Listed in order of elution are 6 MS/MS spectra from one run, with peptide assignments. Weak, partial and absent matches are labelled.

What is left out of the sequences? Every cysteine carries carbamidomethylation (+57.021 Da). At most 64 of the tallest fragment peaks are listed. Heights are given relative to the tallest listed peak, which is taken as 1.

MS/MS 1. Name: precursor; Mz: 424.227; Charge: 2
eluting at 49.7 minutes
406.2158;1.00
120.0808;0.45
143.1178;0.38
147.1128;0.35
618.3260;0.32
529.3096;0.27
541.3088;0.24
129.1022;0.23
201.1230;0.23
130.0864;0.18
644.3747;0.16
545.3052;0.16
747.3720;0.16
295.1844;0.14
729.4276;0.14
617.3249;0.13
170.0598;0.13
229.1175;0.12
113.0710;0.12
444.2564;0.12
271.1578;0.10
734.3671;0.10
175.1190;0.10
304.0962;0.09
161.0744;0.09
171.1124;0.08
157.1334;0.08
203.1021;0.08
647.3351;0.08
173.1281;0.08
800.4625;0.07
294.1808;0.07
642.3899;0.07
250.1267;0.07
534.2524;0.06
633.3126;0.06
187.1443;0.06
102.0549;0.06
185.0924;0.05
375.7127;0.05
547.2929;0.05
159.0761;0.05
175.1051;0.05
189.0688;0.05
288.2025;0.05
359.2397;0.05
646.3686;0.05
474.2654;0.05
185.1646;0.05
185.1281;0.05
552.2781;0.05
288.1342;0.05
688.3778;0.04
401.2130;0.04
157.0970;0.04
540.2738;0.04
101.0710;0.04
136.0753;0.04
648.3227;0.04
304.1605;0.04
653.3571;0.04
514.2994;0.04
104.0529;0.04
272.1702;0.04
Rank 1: LSLEETR
Assignment confidence: toss-up
Competing matches: GTFPPTAR isolated at M+1 (long shot)
The evidence is split between these peptides.
Marked peaks (top candidate): 102.0549 immonium E | 173.1281 a2 | 175.1190 y1 | 201.1230 b2 | 534.2524 y4 | 647.3351 y5 | 734.3671 y6
Looks chimeric with: AVGMDASLPERK, 3+, precursor 425.22. Ions: 147.1128 y1 | 171.1124 b2 | 529.3096 y4 | 642.3899 y5 | 729.4276 y6 | 800.4625 y7

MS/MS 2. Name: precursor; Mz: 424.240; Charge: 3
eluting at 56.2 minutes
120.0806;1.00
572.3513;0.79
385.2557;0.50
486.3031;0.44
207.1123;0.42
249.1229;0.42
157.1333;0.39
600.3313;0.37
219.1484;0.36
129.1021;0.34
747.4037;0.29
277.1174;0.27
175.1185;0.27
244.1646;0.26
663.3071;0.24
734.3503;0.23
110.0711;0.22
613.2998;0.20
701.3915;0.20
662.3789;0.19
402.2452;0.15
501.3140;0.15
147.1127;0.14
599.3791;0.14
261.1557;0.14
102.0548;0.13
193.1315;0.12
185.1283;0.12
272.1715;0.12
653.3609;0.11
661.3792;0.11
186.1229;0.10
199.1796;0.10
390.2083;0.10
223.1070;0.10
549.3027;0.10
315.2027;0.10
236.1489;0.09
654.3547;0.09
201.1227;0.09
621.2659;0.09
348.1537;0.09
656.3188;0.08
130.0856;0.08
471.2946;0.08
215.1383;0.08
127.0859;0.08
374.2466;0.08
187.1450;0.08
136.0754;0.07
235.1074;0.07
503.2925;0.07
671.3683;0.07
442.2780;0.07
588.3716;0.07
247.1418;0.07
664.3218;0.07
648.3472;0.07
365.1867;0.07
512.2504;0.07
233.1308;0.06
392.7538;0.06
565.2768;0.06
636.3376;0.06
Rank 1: unknown

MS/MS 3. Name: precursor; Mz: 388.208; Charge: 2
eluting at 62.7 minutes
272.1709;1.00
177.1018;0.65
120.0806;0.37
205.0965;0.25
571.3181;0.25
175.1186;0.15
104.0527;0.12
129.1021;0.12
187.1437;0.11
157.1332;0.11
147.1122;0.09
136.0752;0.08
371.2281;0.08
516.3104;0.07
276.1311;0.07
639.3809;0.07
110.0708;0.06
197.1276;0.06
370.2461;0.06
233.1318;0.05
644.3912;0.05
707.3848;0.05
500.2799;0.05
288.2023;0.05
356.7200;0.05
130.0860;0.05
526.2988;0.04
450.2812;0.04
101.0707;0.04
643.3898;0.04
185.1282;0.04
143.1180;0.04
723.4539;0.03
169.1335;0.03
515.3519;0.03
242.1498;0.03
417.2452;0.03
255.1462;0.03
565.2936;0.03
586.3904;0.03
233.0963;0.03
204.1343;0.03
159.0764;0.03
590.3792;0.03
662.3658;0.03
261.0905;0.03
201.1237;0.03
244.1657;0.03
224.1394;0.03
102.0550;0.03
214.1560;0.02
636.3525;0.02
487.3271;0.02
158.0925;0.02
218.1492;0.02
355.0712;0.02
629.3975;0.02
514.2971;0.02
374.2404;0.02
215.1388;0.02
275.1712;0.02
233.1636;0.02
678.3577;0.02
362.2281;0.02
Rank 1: no confident match
Several fragments fit a peptide of similar m/z: IGGDVHVLVAGK, 3+, precursor 388.90. Ions: 147.1122 y1 | 204.1343 y2 | 275.1712 y3 | 374.2404 y4 | 487.3271 y5 | 586.3904 y6 | 678.3577 b7 | 723.4539 y7

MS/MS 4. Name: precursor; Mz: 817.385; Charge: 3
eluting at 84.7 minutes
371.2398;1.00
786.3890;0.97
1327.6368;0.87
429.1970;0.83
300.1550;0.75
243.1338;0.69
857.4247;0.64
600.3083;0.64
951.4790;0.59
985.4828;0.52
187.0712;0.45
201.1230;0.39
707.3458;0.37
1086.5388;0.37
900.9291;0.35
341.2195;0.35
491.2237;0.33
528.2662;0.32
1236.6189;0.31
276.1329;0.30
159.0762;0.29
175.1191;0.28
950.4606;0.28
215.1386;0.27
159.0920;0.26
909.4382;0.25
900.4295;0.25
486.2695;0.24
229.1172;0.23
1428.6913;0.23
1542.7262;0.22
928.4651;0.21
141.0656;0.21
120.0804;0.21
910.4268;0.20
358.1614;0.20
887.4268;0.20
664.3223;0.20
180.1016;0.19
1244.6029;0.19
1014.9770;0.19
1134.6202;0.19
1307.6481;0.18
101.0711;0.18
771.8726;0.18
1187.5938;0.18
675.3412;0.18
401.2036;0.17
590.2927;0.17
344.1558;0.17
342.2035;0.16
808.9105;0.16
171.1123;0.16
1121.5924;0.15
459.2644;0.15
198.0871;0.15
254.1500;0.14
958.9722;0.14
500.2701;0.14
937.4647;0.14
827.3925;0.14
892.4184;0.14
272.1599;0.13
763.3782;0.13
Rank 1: unidentified

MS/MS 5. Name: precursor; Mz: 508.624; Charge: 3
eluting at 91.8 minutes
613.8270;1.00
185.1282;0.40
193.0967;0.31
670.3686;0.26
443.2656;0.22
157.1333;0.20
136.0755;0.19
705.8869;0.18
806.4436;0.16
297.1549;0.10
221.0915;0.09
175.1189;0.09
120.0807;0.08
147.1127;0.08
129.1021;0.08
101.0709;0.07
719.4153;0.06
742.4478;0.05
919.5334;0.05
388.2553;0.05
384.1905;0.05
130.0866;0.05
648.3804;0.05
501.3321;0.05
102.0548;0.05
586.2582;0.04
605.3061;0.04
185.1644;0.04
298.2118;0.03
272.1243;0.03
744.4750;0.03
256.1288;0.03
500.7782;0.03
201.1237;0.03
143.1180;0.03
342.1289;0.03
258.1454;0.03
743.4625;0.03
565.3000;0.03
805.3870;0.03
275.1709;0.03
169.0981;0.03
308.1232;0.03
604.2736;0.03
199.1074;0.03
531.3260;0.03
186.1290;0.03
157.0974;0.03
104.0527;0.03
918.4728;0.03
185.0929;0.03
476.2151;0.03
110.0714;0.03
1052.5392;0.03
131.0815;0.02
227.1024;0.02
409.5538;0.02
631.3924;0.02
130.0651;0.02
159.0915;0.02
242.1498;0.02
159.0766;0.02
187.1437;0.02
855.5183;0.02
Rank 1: LAIPEDLRDVVQR
Assignment confidence: near certain
Elemental formula: C66H114N20O21
Monoisotopic mass: 1522.8467 Da
Marked peaks: 101.0709 immonium Q | 102.0548 immonium E | 157.1333 a2 | 175.1189 y1 | 185.1282 b2 | 199.1074 internal PE-CO | 227.1024 internal PE | 298.2118 b3 | 342.1289 internal PED | 409.5538 y10³⁺ | 443.2656 y7²⁺ | 500.7782 y8²⁺ | 565.3000 y9²⁺ | 613.8270 y10²⁺ | 670.3686 y11²⁺ | 705.8869 y12²⁺
Looks chimeric with: GYSPAQISAM[Oxidation]ILQK, 3+, precursor 508.27. Ions: 147.1127 y1 | 221.0915 b2 | 275.1709 y2 | 308.1232 b3 | 388.2553 y3 | 476.2151 b5 | 604.2736 b6 | 719.4153 y6 | 806.4436 y7

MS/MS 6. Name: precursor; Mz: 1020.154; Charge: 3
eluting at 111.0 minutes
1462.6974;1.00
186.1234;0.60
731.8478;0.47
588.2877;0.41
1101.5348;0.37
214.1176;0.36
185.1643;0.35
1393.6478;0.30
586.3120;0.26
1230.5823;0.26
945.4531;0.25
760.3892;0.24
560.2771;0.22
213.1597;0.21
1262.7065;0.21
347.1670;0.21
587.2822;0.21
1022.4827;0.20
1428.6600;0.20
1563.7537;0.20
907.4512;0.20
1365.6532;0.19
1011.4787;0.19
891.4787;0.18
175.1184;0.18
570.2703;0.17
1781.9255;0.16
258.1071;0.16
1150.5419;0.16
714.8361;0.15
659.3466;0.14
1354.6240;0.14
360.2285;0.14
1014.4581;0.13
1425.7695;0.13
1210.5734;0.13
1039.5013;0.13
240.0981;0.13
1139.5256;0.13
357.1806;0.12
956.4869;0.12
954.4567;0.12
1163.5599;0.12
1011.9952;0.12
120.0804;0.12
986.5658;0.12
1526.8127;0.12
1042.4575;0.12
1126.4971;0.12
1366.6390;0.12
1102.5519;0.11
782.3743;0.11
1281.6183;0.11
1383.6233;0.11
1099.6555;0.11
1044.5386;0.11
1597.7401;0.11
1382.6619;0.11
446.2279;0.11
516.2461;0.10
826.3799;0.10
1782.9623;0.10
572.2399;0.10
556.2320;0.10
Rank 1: KNTPNSAGDLGLGAGAATPGSAQDFTVNVGDR
Assignment confidence: very likely
Elemental formula: C127H204N40O48
Monoisotopic mass: 3057.4752 Da
Protein: Peptidoglycan-associated lipoprotein (pal, A0A6P0B9W1)
Taxon: Rhizobium leguminosarum
Marked peaks: 120.0804 immonium F | 175.1184 y1 | 347.1670 y3 | 357.1806 b7²⁺ | 446.2279 y4 | 556.2320 internal PGSAQD | 560.2771 y5 | 659.3466 y6 | 731.8478 y14²⁺ | 760.3892 y7 | 782.3743 y15²⁺ | 907.4512 y8 | 1022.4827 y9 | 1150.5419 y10 | 1365.6532 y13 | 1462.6974 y14 | 1563.7537 y15
Looks chimeric with: ITLDGFYEGVEETPDNIK, 2+, precursor 1020.49. Ions: 945.4531 y8 | 1101.5348 y10 | 1230.5823 y11 | 1393.6478 y12 | 1597.7401 y14

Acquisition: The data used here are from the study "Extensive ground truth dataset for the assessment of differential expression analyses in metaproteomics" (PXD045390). The sample was digested using trypsin. Mass spectrometer Orbitrap Exploris 480, fragmentation HCD.